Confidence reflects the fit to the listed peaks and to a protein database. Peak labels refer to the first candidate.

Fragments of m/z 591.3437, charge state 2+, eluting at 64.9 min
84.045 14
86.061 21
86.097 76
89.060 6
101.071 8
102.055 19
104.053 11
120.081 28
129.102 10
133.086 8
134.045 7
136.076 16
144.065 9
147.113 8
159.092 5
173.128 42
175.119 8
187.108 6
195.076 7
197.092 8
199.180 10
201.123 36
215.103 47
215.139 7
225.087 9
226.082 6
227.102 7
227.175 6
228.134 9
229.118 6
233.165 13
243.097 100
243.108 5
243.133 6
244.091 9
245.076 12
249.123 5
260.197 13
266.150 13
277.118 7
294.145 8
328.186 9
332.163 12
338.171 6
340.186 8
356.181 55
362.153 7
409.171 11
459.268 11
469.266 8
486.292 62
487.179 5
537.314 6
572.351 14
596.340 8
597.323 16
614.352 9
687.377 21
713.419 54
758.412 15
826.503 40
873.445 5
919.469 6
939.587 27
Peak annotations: 84.045 -> Imm-E-H2O, 86.061 -> a1, 86.097 -> Imm-L/I, 101.071 -> Imm-Q, 102.055 -> Imm-E, 129.102 -> y1-H2O, 147.113 -> y1, 199.180 -> internal-LI-CO, 215.103 -> a2, 215.139 -> internal-EL-CO, 225.087 -> b2-H2O, 227.102 -> internal-PE, 227.175 -> internal-LI, 228.134 -> internal-VQ, 243.097 -> b2, 243.133 -> internal-EL, 260.197 -> y2, 328.186 -> a3, 338.171 -> b3-H2O, 340.186 -> internal-PEL, 356.181 -> b3, 469.266 -> b4, 486.292 -> y4, 596.340 -> y5-H2O, 597.323 -> y5-NH3, 614.352 -> y5, 713.419 -> y6, 826.503 -> y7, 939.587 -> y8
Match: (ac)-AELIVQPELK
Certainty: 99%
Next best: none in contention
Modified residues: acetylation on the N-terminus | Elemental formula: C54H92N12O17 | Precursor error: +2.1 ppm | Matched intensity: 63% | Protein: Desmoplakin (DSP, P15924) | Residues: 85-94 | Protein's organism: Homo sapiens | Order not fixed by the main ion series: A1-E2, P7-E8

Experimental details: This one is from Homo sapiens. Experimental condition: strain: A549; material: cells; treatment: TNF-alpha; extract: FLAG-TNF receptor complex pull-down, in-gel digestion; method: SILAC labelling; fraction: 7. The sample was digested using trypsin. These are HCD spectra.